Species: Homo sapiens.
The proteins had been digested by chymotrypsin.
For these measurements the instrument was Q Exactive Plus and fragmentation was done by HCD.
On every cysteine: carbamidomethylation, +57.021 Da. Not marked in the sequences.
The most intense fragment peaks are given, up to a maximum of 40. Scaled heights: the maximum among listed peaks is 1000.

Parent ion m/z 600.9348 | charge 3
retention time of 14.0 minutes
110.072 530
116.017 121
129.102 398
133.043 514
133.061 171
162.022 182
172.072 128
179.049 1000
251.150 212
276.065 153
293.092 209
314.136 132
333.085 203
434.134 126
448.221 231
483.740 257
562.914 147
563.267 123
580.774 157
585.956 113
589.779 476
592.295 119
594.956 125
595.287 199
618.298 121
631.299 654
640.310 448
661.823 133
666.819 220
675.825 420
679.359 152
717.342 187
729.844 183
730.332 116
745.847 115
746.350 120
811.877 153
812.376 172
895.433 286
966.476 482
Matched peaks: y1 at 179.049, y2 at 293.092, b6 at 679.359, b8 at 895.433, b8++ at 448.221, b9 at 966.476, b9++ at 483.740, b11++ at 589.779, b12++ at 640.310, b13++ at 675.825, b16++ at 811.877, y2-NH3 at 276.065, y3-NH3 at 333.085, y4-NH3 at 434.134, b11-H2O++ at 580.774, b12-H2O++ at 631.299, b13-H2O++ at 666.819, b14-H2O++ at 717.342, b15-H2O++ at 745.847, b15-NH3++ at 746.350, internal-GN at 172.072, internal-PDT at 314.136, immonium H at 110.072, immonium C(cam) at 133.043, b16++ M+1 at 812.376
Top candidate: IQRGSHTDAPDTATGNC
Chance of being right: 0.99
Modified residues: only the fixed ones; Calculated mass: 1799.7857 Da; Error: -1.7 ppm; Share of listed intensity explained: 75%; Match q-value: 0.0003; Neutral mass: 1799.783 Da; Residues the ladder does not order: I1-H6, T7-D8, P10-D11, T14-G15